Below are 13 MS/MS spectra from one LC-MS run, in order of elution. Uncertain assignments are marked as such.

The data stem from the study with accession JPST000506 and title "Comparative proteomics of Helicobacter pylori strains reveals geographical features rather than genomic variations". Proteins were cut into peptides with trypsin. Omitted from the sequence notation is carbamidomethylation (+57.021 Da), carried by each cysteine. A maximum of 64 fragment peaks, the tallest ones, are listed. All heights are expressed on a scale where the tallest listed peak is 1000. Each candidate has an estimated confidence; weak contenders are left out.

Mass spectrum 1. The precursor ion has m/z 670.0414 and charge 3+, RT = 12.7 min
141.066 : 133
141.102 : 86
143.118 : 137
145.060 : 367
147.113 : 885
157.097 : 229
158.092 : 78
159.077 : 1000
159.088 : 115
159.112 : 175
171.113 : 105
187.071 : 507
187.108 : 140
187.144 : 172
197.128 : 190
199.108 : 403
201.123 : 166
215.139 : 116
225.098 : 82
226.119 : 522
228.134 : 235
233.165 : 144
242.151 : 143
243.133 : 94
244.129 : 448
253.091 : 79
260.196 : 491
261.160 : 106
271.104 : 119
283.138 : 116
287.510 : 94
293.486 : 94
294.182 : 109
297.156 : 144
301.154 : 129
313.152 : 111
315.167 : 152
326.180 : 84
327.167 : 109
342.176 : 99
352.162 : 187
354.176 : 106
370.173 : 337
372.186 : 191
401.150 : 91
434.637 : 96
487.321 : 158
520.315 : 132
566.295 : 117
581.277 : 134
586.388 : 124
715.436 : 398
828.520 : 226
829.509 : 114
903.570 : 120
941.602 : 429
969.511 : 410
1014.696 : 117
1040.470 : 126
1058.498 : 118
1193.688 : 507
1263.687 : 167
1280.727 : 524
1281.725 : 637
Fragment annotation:
m/z 147.11: y1
m/z 260.20: y2
m/z 187.14: y3^2
m/z 829.51: y7
m/z 1193.69: y10
m/z 1280.73: y11
m/z 145.06: b2
m/z 244.13: b3
m/z 301.15: b4
m/z 1263.69: y11-17
m/z 226.12: b3-18
m/z 283.14: b4-18
m/z 370.17: b5-18
m/z 228.13: int(VGA)
m/z 242.15: int(GAI)
m/z 297.16: int(ISN-18)
m/z 315.17: int(ISN)
m/z 1281.73: y11 iso1
Possible sequences:
* SGVGSVGAISNHLIEVDLLK [60%]
* SGVGSVGAISNHLIEVNLLK selected as M+1 [30%]
The fragments do not clearly separate these candidates.

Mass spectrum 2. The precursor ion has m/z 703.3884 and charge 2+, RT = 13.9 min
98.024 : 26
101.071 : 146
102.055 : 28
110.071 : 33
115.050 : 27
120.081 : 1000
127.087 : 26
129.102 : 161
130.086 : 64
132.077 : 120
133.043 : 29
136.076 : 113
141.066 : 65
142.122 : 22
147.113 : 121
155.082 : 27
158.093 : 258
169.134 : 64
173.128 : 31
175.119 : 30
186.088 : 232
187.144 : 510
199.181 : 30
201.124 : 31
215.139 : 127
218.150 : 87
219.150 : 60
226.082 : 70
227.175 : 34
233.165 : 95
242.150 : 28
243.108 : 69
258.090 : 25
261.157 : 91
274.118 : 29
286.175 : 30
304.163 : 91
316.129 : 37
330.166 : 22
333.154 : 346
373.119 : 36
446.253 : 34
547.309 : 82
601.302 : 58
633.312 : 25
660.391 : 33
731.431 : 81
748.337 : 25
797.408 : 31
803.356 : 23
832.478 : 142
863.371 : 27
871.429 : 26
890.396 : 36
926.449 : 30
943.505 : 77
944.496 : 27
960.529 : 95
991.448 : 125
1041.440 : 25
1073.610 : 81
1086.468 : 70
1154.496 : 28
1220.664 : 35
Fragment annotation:
m/z 147.11: y1
m/z 218.15: y2
m/z 547.31: y5
m/z 660.39: y6
m/z 731.43: y7
m/z 832.48: y8
m/z 186.09: b2
m/z 333.15: b3
m/z 1073.61: b10
m/z 129.10: y1-18
m/z 130.09: y1-17
m/z 201.12: y2-17
m/z 316.13: b3-17
m/z 158.09: a2
m/z 187.14: int(LT-28)
m/z 215.14: int(LT)
m/z 242.15: int(LQ)
m/z 286.18: int(TAL)
m/z 330.17: int(TLD)
m/z 101.07: imm Q
m/z 120.08: imm F
Possible sequences:
* NAFLQTALTLDAK [99%]

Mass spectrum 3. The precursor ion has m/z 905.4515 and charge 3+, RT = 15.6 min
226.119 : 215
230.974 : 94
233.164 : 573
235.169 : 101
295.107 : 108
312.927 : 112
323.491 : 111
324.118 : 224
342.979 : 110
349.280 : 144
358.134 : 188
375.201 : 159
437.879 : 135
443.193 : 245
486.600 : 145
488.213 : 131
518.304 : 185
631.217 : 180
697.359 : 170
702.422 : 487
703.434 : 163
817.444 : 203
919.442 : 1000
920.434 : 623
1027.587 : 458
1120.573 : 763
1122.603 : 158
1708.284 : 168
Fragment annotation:
m/z 518.30: y4
m/z 702.42: y6
m/z 817.44: y7
m/z 1027.59: y9
m/z 375.20: b3
m/z 233.16: a2
m/z 358.13: int(NQD)
Possible sequences:
* FLNQDINALANDDNEPIDAITNRK [60%]

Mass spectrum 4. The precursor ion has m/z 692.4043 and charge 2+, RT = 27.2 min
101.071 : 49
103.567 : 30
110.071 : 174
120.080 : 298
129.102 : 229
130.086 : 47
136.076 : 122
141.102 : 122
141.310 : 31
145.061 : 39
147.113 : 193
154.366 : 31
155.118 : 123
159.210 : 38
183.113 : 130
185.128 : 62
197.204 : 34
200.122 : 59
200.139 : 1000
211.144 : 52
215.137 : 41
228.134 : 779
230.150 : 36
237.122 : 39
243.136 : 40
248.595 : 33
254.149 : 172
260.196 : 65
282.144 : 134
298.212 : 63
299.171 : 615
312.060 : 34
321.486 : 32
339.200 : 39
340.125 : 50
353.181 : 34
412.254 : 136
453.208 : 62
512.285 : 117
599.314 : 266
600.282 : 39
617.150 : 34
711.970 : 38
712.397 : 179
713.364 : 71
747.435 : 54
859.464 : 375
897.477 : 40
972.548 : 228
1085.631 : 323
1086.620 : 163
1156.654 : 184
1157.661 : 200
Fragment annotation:
m/z 147.11: y1
m/z 260.20: y2
m/z 512.29: y4
m/z 599.31: y5
m/z 712.40: y6
m/z 859.46: y7
m/z 972.55: y8
m/z 1085.63: y9
m/z 228.13: b2
m/z 299.17: b3
m/z 412.25: b4
m/z 129.10: y1-18
m/z 130.09: y1-17
m/z 282.14: b3-17
m/z 200.14: a2
m/z 185.13: int(IA)
m/z 298.21: int(IAL)
m/z 340.13: int(SHD)
m/z 453.21: int(ISHD)
m/z 110.07: imm H
m/z 120.08: imm F
Possible sequences:
* NIALLFISHDLK [99%]

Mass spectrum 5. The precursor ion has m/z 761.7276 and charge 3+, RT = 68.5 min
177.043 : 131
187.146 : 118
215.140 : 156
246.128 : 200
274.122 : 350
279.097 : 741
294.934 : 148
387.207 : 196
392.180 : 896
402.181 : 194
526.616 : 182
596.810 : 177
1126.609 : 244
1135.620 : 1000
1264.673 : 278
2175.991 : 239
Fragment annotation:
m/z 1135.62: y10
m/z 1264.67: y11
m/z 279.10: b2
m/z 392.18: b3
m/z 246.13: int(LC-28)
m/z 274.12: int(LC)
m/z 387.21: int(ILC)
m/z 402.18: int(CLQ)
Possible sequences:
* YDLILCLQEPDIHQIDGLK [60%]

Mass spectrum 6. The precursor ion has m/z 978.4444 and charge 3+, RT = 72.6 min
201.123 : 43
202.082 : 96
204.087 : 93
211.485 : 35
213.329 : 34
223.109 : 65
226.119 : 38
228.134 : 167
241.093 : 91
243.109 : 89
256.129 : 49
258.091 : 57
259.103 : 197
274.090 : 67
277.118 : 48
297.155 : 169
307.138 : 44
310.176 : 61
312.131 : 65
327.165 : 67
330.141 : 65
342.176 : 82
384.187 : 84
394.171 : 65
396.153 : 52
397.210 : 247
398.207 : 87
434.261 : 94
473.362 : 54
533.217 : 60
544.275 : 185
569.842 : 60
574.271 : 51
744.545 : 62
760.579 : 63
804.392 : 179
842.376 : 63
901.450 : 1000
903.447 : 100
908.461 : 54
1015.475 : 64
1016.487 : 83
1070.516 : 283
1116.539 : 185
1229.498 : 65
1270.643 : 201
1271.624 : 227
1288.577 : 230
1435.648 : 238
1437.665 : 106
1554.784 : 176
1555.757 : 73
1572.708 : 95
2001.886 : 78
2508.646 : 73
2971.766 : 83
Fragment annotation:
m/z 310.18: y2
m/z 397.21: y3
m/z 544.28: y4
m/z 901.45: y7
m/z 1015.48: y8
m/z 1116.54: y9
m/z 1288.58: y11
m/z 1435.65: y12
m/z 1572.71: y13
m/z 228.13: b3
m/z 342.18: b4
m/z 804.39: b8
m/z 842.38: y14-18^2
m/z 201.12: int(SI)
m/z 202.08: int(NS)
m/z 241.09: int(GNS-18)
m/z 243.11: int(AGN)
m/z 259.10: int(GNS)
m/z 277.12: int(FE)
m/z 330.14: int(AGNS)
m/z 396.15: int(EEH)
Possible sequences:
* VAGNSIDFEGLEEHFGDTNPPYFSYK [90%]

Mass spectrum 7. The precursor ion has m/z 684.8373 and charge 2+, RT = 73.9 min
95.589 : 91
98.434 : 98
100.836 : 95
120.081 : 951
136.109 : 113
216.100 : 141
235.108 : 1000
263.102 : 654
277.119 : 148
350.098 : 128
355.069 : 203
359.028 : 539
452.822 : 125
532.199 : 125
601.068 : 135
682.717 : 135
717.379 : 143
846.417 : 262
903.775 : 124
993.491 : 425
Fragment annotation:
m/z 717.38: y6
m/z 846.42: y7
m/z 993.49: y8
m/z 263.10: b2
m/z 235.11: a2
m/z 277.12: int(FE)
m/z 120.08: imm F
Possible sequences:
* DFIFEIDNDLK [90%]

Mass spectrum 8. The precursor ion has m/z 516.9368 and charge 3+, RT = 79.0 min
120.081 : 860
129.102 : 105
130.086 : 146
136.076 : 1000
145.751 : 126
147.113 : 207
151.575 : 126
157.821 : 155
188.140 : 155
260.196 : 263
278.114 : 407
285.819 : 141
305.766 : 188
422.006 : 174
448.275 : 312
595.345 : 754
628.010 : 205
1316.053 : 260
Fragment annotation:
m/z 147.11: y1
m/z 260.20: y2
m/z 448.28: y4
m/z 595.35: y5
m/z 278.11: b2
m/z 129.10: y1-18
m/z 130.09: y1-17
m/z 120.08: imm F
m/z 136.08: imm Y
Possible sequences:
* YNLTYADLFSTLK [90%]

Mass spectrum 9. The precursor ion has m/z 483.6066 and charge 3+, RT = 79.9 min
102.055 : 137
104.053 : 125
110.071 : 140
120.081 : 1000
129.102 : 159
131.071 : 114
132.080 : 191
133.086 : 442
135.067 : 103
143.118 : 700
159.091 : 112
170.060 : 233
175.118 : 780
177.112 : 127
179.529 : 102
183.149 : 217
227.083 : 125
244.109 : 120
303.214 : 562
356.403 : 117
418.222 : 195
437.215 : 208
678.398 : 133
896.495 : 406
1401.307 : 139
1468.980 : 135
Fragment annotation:
m/z 175.12: y1
m/z 303.21: y2
m/z 678.40: y5
m/z 896.50: y7
m/z 244.11: b2
m/z 120.08: imm F
m/z 159.09: imm W
Possible sequences:
* WGVPLAFFIDKR [90%]

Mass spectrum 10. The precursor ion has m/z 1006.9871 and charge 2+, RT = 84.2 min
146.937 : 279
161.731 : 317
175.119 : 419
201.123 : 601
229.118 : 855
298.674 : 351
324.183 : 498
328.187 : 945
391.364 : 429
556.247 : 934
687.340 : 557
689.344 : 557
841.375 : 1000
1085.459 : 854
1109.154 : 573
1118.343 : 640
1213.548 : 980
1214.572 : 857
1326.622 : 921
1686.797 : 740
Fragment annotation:
m/z 175.12: y1
m/z 556.25: y4
m/z 1085.46: y9
m/z 1213.55: y10
m/z 1326.62: y11
m/z 229.12: b2
m/z 328.19: b3
m/z 687.34: b6
m/z 201.12: a2
Possible sequences:
* DLVMEVIKEDGIDSYMR [99%]

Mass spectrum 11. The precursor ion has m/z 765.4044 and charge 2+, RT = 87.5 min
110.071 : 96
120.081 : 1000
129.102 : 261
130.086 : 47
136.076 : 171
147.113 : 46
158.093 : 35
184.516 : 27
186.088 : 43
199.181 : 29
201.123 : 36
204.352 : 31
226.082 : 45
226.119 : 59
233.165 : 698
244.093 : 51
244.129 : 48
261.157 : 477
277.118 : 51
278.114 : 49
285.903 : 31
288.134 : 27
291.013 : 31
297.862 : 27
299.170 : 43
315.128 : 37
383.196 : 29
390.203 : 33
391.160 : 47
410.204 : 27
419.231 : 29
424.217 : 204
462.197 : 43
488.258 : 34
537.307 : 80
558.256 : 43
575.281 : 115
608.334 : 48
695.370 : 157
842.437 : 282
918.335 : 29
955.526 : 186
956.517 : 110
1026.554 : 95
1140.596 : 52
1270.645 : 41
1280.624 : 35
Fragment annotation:
m/z 147.11: y1
m/z 424.22: y3
m/z 537.31: y4
m/z 608.33: y5
m/z 695.37: y6
m/z 842.44: y7
m/z 955.53: y8
m/z 1026.55: y9
m/z 1140.60: y10
m/z 261.16: b2
m/z 390.20: b3
m/z 575.28: b5
m/z 129.10: y1-18
m/z 130.09: y1-17
m/z 244.13: y2-17
m/z 558.26: b5-17
m/z 233.17: a2
m/z 158.09: int(NA-28)
m/z 186.09: int(NA)
m/z 226.08: int(EN-18)
m/z 244.09: int(EN)
m/z 277.12: int(FE)
m/z 278.11: int(YN)
m/z 299.17: int(NAL)
m/z 315.13: int(ENA)
m/z 391.16: int(FEN)
m/z 462.20: int(FENA)
m/z 120.08: imm F
m/z 136.08: imm Y
Possible sequences:
* LFENALFSALYNK [99%]

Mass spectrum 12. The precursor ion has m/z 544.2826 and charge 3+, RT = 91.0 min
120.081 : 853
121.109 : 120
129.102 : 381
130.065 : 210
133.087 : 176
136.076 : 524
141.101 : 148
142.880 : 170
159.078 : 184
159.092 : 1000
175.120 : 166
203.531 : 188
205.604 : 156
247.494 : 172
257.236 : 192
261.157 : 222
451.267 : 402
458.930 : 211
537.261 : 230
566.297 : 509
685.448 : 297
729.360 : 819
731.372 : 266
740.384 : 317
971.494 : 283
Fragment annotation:
m/z 175.12: y1
m/z 451.27: y3
m/z 566.30: y4
m/z 729.36: y5
m/z 971.49: y7
m/z 136.08: imm Y
Possible sequences:
* STVGTITEIYDYLR [90%]

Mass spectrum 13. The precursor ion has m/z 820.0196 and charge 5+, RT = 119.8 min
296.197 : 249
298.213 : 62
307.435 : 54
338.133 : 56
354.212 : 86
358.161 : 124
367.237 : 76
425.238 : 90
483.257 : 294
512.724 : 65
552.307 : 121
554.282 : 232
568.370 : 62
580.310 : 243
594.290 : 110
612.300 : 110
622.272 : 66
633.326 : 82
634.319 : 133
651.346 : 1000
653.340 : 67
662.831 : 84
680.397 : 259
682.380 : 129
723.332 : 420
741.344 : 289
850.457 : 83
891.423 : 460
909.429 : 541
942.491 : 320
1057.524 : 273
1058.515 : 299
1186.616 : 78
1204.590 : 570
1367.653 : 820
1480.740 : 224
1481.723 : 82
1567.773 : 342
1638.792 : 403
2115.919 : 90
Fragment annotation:
m/z 552.31: y4
m/z 680.40: y5
m/z 942.49: y7
m/z 1057.52: y8
m/z 1204.59: y9
m/z 1367.65: y10
m/z 1480.74: y11
m/z 1567.77: y12
m/z 1638.79: y13
m/z 612.30: b5
m/z 741.34: b6
m/z 909.43: b8
m/z 338.13: b3-18
m/z 594.29: b5-18
m/z 723.33: b6-18
m/z 891.42: b8-18
m/z 1186.62: b11-18
m/z 296.20: int(PVV)
m/z 298.21: int(IIA)
m/z 354.21: int(PKQ)
m/z 358.16: int(VEE)
m/z 367.24: int(APVV)
m/z 425.24: int(PVVE)
m/z 483.26: int(EPKQ)
m/z 554.28: int(PVVEE)
m/z 580.31: int(PKQEP)
m/z 651.35: int(PKQEPA)
m/z 682.38: int(PVVEEK)
Possible sequences:
* EEPKQEPAPVVEEKPAVESGTIIASIYFDFDKYEIK [90%]